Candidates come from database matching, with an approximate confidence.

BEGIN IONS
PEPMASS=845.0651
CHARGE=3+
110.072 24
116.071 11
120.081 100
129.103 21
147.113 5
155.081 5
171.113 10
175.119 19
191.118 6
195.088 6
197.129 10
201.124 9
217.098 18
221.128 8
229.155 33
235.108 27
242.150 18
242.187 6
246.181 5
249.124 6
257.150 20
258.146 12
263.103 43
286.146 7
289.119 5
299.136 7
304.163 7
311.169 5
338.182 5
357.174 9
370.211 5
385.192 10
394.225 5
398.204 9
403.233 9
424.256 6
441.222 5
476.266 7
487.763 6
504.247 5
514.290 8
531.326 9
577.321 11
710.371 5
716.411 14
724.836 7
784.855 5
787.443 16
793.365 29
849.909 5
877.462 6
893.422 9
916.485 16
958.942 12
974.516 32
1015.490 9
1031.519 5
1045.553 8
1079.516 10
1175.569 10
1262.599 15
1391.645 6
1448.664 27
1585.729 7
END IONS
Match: FDLGALMSLHGESGSDEAGQKVER, very likely
PTMs: none; Formula: C106H169N31O39S; Calculated mass: 2532.1915 Da; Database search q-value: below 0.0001; Observed mass: 2532.173 Da
Interpreted peaks: 175.119 = y_1 | 304.163 = y_2 | 403.233 = y_3 | 531.326 = y_4 | 716.411 = y_6 | 787.443 = y_7 | 394.225 = y_7++ | 916.485 = y_8 | 1031.519 = y_9 | 1175.569 = y_11 | 1262.599 = y_12 | 1391.645 = y_13 | 1448.664 = y_14 | 724.836 = y_14++ | 1585.729 = y_15 | 793.365 = y_15++ | 849.909 = y_16++ | 893.422 = y_17++ | 958.942 = y_18++ | 1015.490 = y_19++ | 1079.516 = y_21++ | 263.103 = b_2 | 504.247 = b_5 | 784.855 = y_15-NH3++ | 235.108 = a_2 | 171.113 = int. LG | 195.088 = int. HG | 201.124 = int. SL | 242.150 = int. LGA | 338.182 = int. SLH | 110.072 = imm H | 120.081 = imm F

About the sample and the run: The sample comes from Neurospora crassa. Mycelia lysed, reduced, alkylated, trypsin digested, C18 desalted; 200 µg peptides enriched for phosphopeptides by Fe3+-NTA IMAC; label-free LC-MS/MS on Q Exactive (HF) for global and phospho-proteome. The sample: strain: FGSC 2489; genotype: wild type; medium: Vogel's salts, pre-grown on 2% sucrose; treatment: D-galacturonic acid + L-rhamnose; dose: 1 mM each; time: 2 minute. The protease used was trypsin.